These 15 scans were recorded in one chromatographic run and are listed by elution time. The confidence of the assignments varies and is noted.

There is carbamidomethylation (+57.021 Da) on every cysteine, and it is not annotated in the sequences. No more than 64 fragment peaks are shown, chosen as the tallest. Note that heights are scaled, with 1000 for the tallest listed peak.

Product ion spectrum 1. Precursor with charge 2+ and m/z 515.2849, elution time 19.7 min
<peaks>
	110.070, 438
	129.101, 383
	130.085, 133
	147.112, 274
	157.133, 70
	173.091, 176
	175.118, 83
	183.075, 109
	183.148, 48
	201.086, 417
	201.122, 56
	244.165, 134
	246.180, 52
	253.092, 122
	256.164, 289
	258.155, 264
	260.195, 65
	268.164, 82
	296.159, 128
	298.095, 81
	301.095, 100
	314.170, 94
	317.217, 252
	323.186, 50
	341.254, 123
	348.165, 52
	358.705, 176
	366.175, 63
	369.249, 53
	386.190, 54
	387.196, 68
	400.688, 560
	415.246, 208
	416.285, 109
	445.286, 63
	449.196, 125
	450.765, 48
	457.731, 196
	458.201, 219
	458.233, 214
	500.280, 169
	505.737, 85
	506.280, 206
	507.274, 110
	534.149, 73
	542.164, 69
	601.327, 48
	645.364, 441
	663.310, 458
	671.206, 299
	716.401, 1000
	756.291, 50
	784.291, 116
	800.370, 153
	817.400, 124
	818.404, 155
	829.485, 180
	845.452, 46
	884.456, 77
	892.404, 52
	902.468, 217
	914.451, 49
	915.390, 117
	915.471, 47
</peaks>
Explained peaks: 147.112 y1 +K, 445.286 y3 +NR(me2), 645.364 y5 +EA, 323.186 y5^2, 716.401 y6 +A, 358.705 y6^2, 829.485 y7 +I, 415.246 y7^2, 450.765 y8^2 +A, 201.086 b2 +EA, 314.170 b3 +I, 129.101 y1-H2O, 130.085 y1-NH3, 183.075 b2-H2O, 296.159 b3-H2O, 173.091 a2, 506.280 parent-H2O^2, 256.164 int. AIA
Plausible peptides:
#1 EAIAEANR(me2)K	85%
Modified residues: dimethylation on R8 | Calculated mass: 1028.5615 Da | Protein's organism: Flavobacterium johnsoniae

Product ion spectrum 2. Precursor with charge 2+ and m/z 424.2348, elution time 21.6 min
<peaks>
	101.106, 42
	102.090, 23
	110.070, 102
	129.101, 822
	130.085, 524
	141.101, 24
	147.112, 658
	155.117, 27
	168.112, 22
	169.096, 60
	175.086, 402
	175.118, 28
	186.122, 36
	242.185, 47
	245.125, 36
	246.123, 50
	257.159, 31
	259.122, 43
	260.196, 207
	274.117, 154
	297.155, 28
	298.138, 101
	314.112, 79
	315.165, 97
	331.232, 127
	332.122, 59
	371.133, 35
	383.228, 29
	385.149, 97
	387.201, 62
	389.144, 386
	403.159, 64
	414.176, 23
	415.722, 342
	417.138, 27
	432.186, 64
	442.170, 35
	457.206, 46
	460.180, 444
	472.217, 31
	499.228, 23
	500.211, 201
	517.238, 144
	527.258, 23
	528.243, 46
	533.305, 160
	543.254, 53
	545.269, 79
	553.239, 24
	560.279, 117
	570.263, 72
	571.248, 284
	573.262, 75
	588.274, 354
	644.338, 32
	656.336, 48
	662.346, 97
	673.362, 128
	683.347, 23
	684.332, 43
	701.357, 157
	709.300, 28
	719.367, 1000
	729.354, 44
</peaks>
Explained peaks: 147.112 y1 +K, 260.196 y2 +L, 331.232 y3 +A, 533.305 y4 +W(ox), 662.346 y5 +E, 719.367 y6 +G, 186.122 b2 +KG, 315.165 b3 +E, 517.238 b4 +W(ox), 259.122 b4^2, 588.274 b5 +A, 701.357 b6 +L, 129.101 y1-H2O, 130.085 y1-NH3, 242.185 y2-H2O, 644.338 y5-H2O, 168.112 b2-H2O, 169.096 b2-NH3, 297.155 b3-H2O, 298.138 b3-NH3, 499.228 b4-H2O, 500.211 b4-NH3, 570.263 b5-H2O, 571.248 b5-NH3, 683.347 b6-H2O, 684.332 b6-NH3, 101.106 a1, 560.279 a5, 673.362 a6, 415.722 parent-NH3^2, 246.123 int. W(ox)A-CO, 274.117 int. W(ox)A, 314.112 int. EW(ox)-H2O, 332.122 int. EW(ox), 371.133 int. GEW(ox)-H2O, 385.149 int. EW(ox)A-H2O, 387.201 int. W(ox)AL, 389.144 int. GEW(ox), 403.159 int. EW(ox)A, 460.180 int. GEW(ox)A
Plausible peptides:
#1 KGEW(ox)ALK	90%
Modified residues: oxidation on W4 | Calculated mass: 846.4600 Da | Protein's organism: Flavobacterium johnsoniae

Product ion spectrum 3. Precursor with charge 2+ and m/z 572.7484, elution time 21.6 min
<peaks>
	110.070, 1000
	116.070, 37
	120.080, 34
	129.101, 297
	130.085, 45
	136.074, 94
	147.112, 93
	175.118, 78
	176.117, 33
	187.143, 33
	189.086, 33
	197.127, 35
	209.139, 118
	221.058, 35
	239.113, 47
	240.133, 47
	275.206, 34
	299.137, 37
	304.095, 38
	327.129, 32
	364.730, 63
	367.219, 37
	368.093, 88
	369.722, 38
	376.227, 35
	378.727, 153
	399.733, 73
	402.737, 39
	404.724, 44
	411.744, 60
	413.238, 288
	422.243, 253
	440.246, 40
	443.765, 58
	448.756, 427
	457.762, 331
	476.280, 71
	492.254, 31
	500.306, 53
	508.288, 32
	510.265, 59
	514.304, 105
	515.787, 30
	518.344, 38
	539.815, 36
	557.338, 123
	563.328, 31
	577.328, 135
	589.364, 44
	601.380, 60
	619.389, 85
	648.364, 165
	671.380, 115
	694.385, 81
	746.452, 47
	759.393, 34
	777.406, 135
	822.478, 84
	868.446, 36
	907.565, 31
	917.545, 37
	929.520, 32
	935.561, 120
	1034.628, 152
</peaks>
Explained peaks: 175.118 y1 +R, 476.280 y4 +SLT, 577.328 y5 +T, 648.364 y6 +A, 777.406 y7 +E, 221.058 b2 +M(diox)G, 368.093 b3 +M(ox), 759.393 y7-H2O, 304.095 b3-CH4SO
Plausible peptides:
#1 M(diox)GM(ox)EATSLTR	40%

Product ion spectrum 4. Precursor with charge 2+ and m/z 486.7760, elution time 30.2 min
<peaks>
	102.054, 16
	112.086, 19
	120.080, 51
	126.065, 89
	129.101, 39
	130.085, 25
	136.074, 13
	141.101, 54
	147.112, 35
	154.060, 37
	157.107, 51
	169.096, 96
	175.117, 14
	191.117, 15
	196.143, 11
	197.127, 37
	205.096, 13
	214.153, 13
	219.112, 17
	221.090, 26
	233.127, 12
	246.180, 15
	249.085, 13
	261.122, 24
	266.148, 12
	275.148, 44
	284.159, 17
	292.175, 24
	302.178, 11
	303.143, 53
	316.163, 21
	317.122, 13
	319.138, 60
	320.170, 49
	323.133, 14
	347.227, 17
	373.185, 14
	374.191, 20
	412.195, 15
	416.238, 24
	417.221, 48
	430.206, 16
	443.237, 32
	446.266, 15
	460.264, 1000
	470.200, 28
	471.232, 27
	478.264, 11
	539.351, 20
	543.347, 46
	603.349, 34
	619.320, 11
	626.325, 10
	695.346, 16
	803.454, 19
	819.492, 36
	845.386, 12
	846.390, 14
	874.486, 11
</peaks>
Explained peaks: 147.112 y1 +K, 347.227 y3 +SI, 543.347 y5 +PV, 819.492 y7 +YL, 317.122 b2 +H(ox)Y, 430.206 b3 +L, 626.325 b5 +PV, 129.101 y1-H2O, 130.085 y1-NH3, 412.195 b3-H2O, 695.346 b6-H2O, 126.065 a1, 478.264 parent-NH3^2, 136.074 immonium Y
Plausible peptides:
#1 H(ox)YLPVSIK	40%

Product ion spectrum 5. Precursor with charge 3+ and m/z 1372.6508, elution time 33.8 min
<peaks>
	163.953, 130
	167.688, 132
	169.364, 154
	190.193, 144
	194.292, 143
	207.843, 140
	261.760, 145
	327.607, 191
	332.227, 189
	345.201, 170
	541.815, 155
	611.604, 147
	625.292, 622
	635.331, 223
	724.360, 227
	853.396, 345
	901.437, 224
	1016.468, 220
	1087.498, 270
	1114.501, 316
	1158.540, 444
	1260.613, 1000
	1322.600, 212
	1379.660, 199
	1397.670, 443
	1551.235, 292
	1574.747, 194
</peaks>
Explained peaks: 332.227 y3 +GKK, 635.331 y6 +STD, 1260.613 y11, 1397.670 y12 +H, 901.437 y15^2 +IQY, 625.292 b6, 724.360 b7 +V, 853.396 b8 +E, 1016.468 b9 +Y, 1087.498 b10 +A, 1158.540 b11 +A, 1379.660 y12-H2O
Plausible peptides:
#1 LASTHDVEYAAYKIEGETTYAIQYHPEVYHSTDGKK picked at isotope +1	90%
Modified residues: none | Calculated mass: 4113.9596 Da | Protein's organism: Flavobacterium johnsoniae

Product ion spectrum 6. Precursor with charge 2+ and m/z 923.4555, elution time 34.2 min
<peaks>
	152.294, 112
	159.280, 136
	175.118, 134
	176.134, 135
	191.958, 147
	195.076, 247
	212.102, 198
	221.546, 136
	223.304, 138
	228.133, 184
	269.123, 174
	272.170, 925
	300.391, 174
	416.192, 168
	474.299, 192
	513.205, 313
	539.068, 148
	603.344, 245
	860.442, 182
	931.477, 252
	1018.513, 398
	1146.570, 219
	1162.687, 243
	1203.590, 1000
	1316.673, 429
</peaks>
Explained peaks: 474.299 y4, 603.344 y5 +E, 860.442 y7 +QE, 931.477 y8 +A, 1018.513 y9 +S, 1146.570 y11 +GA, 1203.590 y12 +G, 1316.673 y13 +L, 212.102 b2 +NP, 269.123 b3 +G, 195.076 b2-NH3, 513.205 b6-NH3, 228.133 int. LGG, 416.192 int. PGGGF
Plausible peptides:
#1 NPGGGFLGGASAQEESLAR(me2)	50%

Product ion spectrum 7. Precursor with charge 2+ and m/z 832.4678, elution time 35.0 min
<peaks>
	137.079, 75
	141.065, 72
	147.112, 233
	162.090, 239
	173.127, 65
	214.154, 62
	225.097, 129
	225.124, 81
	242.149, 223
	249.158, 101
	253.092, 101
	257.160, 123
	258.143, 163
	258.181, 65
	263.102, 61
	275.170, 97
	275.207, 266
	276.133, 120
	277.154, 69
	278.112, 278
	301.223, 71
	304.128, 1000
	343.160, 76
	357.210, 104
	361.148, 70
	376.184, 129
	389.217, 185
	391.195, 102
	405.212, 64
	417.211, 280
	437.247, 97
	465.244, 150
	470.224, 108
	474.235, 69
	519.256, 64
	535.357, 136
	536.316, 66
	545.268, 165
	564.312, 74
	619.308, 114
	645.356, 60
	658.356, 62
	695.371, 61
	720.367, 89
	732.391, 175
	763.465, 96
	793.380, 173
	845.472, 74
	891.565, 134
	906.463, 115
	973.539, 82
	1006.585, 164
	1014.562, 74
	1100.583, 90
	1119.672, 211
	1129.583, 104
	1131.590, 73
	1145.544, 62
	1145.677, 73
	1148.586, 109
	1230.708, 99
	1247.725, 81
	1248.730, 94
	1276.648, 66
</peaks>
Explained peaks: 147.112 y1 +K, 275.207 y2 +K, 535.357 y4 +FI, 763.465 y6 +LD, 891.565 y7 +K, 1006.585 y8 +D, 1119.672 y9 +I, 1247.725 y10 +Q, 141.065 b2 +(+26)-GG, 304.128 b3 +Y, 417.211 b4 +L, 545.268 b5 +Q, 658.356 b6 +I, 1014.562 b9 +DKL, 1129.583 b10 +D, 1276.648 b11 +F, 695.371 b12^2 +I, 258.181 y2-NH3, 1230.708 y10-NH3, 276.133 a3, 389.217 a4, 214.154 int. LQ-CO, 242.149 int. LQ, 249.158 int. YL-CO, 263.102 int. DF, 277.154 int. YL, 357.210 int. IDK, 376.184 int. LDF, 405.212 int. YLQ, 1248.730 y10 isotope
Plausible peptides:
#1 (+26)-GGYLQIDKLDFIKK	85%
Modified residues: an acetaldehyde adduct on the N-terminus | Calculated mass: 1662.9345 Da | Protein's organism: Flavobacterium johnsoniae

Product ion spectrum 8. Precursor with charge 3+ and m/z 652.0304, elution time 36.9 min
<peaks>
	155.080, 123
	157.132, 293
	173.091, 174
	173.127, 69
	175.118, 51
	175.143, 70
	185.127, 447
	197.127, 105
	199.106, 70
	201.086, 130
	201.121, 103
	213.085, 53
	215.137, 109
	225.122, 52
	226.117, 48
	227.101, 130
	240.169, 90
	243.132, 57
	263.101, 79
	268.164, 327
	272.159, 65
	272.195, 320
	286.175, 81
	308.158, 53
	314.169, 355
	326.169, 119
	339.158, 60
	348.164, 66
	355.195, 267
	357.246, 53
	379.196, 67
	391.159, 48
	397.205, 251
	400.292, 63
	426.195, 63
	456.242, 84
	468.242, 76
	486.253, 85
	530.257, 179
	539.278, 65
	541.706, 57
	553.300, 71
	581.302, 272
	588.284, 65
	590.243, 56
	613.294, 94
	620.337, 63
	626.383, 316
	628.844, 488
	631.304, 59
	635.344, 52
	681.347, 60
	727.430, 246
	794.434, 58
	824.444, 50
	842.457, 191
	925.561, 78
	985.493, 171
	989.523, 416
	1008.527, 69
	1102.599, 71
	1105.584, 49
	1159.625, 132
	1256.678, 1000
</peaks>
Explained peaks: none
Plausible peptides: not identified

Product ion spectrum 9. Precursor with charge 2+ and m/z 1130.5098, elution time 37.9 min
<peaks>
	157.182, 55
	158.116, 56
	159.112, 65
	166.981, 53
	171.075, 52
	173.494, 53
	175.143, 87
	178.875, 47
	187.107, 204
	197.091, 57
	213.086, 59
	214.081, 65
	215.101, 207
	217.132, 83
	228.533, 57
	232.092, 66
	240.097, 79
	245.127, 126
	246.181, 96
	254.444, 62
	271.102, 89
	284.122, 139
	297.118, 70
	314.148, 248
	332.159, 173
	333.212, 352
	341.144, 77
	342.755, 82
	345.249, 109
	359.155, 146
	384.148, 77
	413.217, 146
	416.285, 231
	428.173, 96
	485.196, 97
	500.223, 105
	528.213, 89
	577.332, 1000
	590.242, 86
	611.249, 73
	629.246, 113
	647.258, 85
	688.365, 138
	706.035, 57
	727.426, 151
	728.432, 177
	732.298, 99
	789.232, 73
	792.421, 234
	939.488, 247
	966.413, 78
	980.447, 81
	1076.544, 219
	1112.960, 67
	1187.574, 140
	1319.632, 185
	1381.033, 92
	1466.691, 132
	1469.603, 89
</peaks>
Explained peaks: 246.181 y2 +VK, 333.212 y3 +S, 577.332 y5 +PF, 792.421 y7 +SQ, 939.488 y8 +F, 1076.544 y9 +H, 1319.632 y11 +DQ, 1466.691 y12 +F, 215.101 b2 +(+26)-TS, 359.155 b4 +SG, 590.242 b7 +SGS, 647.258 b8 +G, 688.365 y6-NH3, 1187.574 y10-NH3, 197.091 b2-H2O, 284.122 b3-H2O, 341.144 b4-H2O, 428.173 b5-H2O, 485.196 b6-H2O, 629.246 b8-H2O, 187.107 a2, 214.081 int. SSG-H2O, 217.132 int. PF-CO, 232.092 int. SSG, 245.127 int. PF, 314.148 int. PFS-H2O, 332.159 int. PFS, 500.223 int. QHFS
Plausible peptides:
#1 (+26)-TSSGSGSGFFDQHFSQPFSVK	90%
Modified residues: an acetaldehyde adduct on the N-terminus | Calculated mass: 2259.0233 Da | Protein's organism: Flavobacterium johnsoniae

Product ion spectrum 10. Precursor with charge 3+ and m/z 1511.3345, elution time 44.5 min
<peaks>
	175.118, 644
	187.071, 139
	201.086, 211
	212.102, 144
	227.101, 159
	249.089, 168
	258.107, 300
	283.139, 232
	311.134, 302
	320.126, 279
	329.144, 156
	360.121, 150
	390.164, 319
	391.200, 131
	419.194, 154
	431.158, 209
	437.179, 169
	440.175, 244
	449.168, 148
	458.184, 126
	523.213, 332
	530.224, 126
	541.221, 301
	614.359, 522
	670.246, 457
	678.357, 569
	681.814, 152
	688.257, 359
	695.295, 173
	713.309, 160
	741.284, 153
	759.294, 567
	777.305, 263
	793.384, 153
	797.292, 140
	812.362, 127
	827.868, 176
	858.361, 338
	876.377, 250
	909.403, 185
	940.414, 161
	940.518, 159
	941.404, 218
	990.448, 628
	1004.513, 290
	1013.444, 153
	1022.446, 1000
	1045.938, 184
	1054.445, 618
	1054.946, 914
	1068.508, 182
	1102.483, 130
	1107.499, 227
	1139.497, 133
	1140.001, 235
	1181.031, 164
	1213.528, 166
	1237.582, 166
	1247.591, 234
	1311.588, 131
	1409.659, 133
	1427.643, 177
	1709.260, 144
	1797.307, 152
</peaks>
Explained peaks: 175.118 y1 +R, 940.414 y7, 1068.508 y8 +K, 1311.588 y10 +QD, 941.404 y14^2, 1054.445 y16^2 +PE, 1139.497 y18^2 +GL, 187.071 b2 +EG, 258.107 b3 +A, 329.144 b4 +A, 458.184 b5 +E, 777.305 b8 +TM(ox)A, 876.377 b9 +V, 1045.938 y16-NH3^2, 1102.483 y17-NH3^2, 311.134 b4-H2O, 440.175 b5-H2O, 541.221 b6-H2O, 688.257 b7-H2O, 713.309 b8-CH4SO, 759.294 b8-H2O, 858.361 b9-H2O, 320.126 int. TM(ox)A, 390.164 int. PEY, 419.194 int. TM(ox)AV, 449.168 int. AETM(ox), 797.292 int. PEYYED, 1054.946 y16^2 isotope, 1140.001 y18^2 isotope
Plausible peptides:
#1 EGAAETM(ox)AVLEEYNQINDLFGLPEYYEDQDKMDKLM(diox)DR	20%
#2 EGAAETM(ox)AVLEEYNQINDLFGLPEYYEDQDKM(diox)DKLMDR	20%
These differ only in where the modification sits.

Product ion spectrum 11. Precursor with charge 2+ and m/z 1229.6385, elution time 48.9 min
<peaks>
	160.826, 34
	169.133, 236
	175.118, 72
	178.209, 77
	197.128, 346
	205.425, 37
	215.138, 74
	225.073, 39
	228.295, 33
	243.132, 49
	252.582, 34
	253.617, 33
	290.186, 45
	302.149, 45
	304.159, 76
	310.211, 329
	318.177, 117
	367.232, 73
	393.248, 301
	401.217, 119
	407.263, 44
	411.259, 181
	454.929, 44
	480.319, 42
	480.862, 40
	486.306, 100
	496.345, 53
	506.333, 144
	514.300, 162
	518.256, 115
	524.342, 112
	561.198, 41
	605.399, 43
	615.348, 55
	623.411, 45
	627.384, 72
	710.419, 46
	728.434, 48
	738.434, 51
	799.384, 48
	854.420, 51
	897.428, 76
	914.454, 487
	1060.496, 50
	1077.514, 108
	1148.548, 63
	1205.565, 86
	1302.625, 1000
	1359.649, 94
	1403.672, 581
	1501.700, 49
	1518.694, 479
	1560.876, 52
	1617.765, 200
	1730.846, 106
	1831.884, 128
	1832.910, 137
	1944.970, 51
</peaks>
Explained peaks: 175.118 y1 +R, 304.159 y2 +E, 518.256 y4 +AE(me), 914.454 y8, 1077.514 y9 +Y, 1148.548 y10 +A, 1205.565 y11 +G, 1302.625 y12 +P, 1403.672 y13 +T, 1518.694 y14 +D, 1617.765 y15 +V, 1730.846 y16 +L, 1831.884 y17 +T, 1944.970 y18 +L, 318.177 b3 +FGI, 514.300 b5 +PV, 627.384 b6 +L, 728.434 b7 +T, 799.384 y7-H2O, 897.428 y8-NH3, 1060.496 y9-NH3, 710.419 b7-H2O, 290.186 a3, 486.306 a5, 169.133 int. PV-CO, 197.128 int. PV, 215.138 int. LT, 243.132 int. LE, 310.211 int. IPV, 367.232 int. GIPV, 411.259 int. PVLT, 524.342 int. PVLTL, 623.411 int. PVLTLV
Plausible peptides:
#1 FGIPVLTLVDTPGAYPGLEAE(me)ER	80%

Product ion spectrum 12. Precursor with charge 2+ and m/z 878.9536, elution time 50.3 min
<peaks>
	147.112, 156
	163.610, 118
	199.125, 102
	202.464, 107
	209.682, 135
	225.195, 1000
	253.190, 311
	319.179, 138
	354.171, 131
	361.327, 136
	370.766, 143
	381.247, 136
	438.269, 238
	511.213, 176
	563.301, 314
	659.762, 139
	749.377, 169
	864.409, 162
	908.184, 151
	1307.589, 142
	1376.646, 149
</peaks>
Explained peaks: 147.112 y1 +K, 563.301 y5, 749.377 y6 +W, 864.409 y7 +D, 253.190 b2 +(+26)-LL, 381.247 b3 +Q, 438.269 b4 +G, 225.195 a2
Plausible peptides:
#1 (+26)-LLQGLNDIDWSESIK	85%
Modified residues: an acetaldehyde adduct on the N-terminus | Calculated mass: 1755.9043 Da | Protein's organism: Flavobacterium johnsoniae

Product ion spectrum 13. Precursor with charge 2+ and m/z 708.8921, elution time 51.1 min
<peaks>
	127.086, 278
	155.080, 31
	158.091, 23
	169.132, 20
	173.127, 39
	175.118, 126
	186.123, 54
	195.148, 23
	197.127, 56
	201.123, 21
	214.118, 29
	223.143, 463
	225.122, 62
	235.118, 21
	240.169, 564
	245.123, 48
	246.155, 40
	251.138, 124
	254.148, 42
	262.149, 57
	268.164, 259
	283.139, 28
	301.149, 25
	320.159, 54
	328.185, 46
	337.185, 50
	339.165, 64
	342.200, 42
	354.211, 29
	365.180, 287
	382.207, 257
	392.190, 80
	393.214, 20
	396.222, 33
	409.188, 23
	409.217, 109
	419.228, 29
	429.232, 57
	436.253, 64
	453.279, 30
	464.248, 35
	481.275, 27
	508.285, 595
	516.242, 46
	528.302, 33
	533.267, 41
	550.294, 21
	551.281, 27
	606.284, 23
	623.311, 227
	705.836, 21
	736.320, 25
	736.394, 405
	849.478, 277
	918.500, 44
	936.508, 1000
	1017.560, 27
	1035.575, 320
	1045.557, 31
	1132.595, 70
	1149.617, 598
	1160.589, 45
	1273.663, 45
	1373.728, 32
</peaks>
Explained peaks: 175.118 y1 +R, 262.149 y2 +S, 409.217 y3 +F, 508.285 y4 +V, 623.311 y5 +D, 736.394 y6 +L, 849.478 y7 +I, 936.508 y8 +S, 1035.575 y9 +V, 1149.617 y10 +N, 155.080 b1 +(+26)-Q, 268.164 b2 +L, 382.207 b3 +N, 481.275 b4 +V, 158.091 y1-NH3, 245.123 y2-NH3, 392.190 y3-NH3, 606.284 y5-NH3, 918.500 y8-H2O, 1017.560 y9-H2O, 1132.595 y10-NH3, 251.138 b2-NH3, 365.180 b3-NH3, 464.248 b4-NH3, 550.294 b5-H2O, 551.281 b5-NH3, 127.086 a1, 240.169 a2, 354.211 a3, 453.279 a4, 173.127 int. SI-CO, 186.123 int. NV-CO, 201.123 int. SI, 214.118 int. NV, 283.139 int. NVS-H2O, 301.149 int. NVS, 328.185 int. LDV, 342.200 int. ILD, 429.232 int. SILD
Plausible peptides:
#1 (+26)-QLNVSILDVFSR	80%

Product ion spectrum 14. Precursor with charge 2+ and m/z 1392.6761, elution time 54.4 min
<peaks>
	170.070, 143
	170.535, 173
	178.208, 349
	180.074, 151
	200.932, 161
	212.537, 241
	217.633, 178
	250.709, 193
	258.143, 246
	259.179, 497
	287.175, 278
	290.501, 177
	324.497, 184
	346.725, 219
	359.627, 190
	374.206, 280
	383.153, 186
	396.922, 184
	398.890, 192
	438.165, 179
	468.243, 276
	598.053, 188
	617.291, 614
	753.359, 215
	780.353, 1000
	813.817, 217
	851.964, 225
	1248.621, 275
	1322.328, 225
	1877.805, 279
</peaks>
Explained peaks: 1248.621 y10, 287.175 b2 +(+26)-LF, 374.206 b3 +S, 617.291 b5 +EN, 780.353 b6 +Y, 258.143 y2-NH3, 259.179 a2
Plausible peptides:
#1 (+26)-LFSENYISQESVLIM(ox)QEVDEIQK	40%

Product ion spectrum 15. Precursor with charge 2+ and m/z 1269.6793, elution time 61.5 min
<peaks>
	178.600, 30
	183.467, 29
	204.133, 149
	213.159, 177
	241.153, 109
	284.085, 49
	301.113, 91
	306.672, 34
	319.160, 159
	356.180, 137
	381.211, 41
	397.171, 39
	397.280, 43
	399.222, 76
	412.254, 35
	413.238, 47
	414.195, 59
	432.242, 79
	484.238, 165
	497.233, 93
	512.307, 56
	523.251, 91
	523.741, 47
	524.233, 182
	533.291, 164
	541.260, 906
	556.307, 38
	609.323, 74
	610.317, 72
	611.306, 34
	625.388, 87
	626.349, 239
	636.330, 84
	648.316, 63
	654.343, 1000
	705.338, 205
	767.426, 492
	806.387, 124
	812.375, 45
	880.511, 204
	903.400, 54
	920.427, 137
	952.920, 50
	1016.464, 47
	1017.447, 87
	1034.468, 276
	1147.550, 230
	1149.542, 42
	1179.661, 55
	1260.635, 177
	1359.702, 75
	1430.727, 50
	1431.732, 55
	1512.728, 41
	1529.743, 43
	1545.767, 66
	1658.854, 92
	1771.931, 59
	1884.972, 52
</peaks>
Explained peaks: 204.133 y2 +GK, 319.160 y3 +D, 432.242 y4 +I, 533.291 y5 +T, 648.316 y6 +D, 705.338 y7 +G, 806.387 y8 +T, 920.427 y9 +N, 1034.468 y10 +N, 1147.550 y11 +L, 1260.635 y12 +I, 1359.702 y13 +V, 1545.767 y15 +DA, 1658.854 y16 +L, 1771.931 y17 +L, 241.153 b2 +(+26)-TL, 356.180 b3 +D, 484.238 b4 +Q, 541.260 b5 +G, 654.343 b6 +L, 767.426 b7 +I, 880.511 b8 +L, 1179.661 b11 +LDA, 903.400 y9-NH3, 1016.464 y10-H2O, 1017.447 y10-NH3, 523.251 b5-H2O, 524.233 b5-NH3, 636.330 b6-H2O, 213.159 a2, 626.349 a6, 301.113 int. DQG, 397.280 int. GLIL, 399.222 int. LDAV, 412.254 int. QGLI, 413.238 int. LLDA, 414.195 int. LDQG
Plausible peptides:
#1 (+26)-TLDQGLILLDAVILNNTGDTIDGK	90%
Modified residues: an acetaldehyde adduct on the N-terminus | Calculated mass: 2537.3588 Da | Protein's organism: Flavobacterium johnsoniae

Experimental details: Source species: Flavobacterium johnsoniae UW101. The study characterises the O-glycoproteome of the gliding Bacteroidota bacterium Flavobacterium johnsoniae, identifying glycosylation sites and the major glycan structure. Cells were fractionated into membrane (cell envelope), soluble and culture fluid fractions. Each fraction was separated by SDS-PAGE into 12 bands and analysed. Sample details: strain: UW101; material: soluble fraction; extract: SDS-PAGE gel bands, trypsin digest. The proteins underwent trypsin digestion. Mass spectrometer: Orbitrap Fusion Lumos.